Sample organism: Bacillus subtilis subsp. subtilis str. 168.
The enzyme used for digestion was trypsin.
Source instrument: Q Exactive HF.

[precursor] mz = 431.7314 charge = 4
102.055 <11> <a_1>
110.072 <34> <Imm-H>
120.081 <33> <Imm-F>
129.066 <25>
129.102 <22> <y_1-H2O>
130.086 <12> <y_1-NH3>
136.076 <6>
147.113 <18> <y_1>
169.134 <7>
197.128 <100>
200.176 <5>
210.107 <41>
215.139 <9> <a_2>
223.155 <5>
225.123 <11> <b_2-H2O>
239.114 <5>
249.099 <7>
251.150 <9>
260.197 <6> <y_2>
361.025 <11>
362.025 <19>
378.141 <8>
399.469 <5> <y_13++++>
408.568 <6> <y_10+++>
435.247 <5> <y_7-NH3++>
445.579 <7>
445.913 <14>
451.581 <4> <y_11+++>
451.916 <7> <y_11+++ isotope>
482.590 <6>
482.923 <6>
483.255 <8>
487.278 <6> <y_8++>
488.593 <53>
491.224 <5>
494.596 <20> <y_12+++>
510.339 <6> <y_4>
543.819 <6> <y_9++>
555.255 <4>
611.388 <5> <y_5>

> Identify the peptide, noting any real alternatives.
EIEEHLSQFTHIIK
Confidence in the match: 0.99
Runners-up: n/a